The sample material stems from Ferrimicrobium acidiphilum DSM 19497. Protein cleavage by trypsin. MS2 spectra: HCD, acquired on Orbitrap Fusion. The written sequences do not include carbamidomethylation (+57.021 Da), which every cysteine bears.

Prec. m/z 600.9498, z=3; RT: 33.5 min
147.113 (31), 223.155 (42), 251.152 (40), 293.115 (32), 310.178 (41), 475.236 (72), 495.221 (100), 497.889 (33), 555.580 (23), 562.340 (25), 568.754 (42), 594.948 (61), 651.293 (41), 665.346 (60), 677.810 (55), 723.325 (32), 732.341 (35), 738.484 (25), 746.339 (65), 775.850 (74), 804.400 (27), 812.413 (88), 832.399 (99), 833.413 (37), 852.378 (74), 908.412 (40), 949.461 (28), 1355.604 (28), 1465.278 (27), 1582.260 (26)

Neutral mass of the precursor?
Taking the proton mass 1.00728 off the m/z and then multiplying by 3 gives 1799.828 Da.

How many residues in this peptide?
Length: 14 residues.

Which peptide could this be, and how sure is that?
HLQ[Deamidated]DEVEHFFAHYK (95%)

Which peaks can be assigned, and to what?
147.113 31 y1
223.155 42 a2
251.152 40 b2
293.115 32 none
310.178 41 y2
475.236 72 y7++
495.221 100 b4
497.889 33 none
555.580 23 none
562.340 25 none
568.754 42 b9++
594.948 61 prec-H2O+++
651.293 41 none
665.346 60 y5
677.810 55 b11++
723.325 32 b6
732.341 35 none
738.484 25 none
746.339 65 b12++
775.850 74 y12++
804.400 27 none
812.413 88 y6
832.399 99 y13++
833.413 37 none
852.378 74 b7
908.412 40 none
949.461 28 y7
1355.604 28 none
1465.278 27 none
1582.260 26 none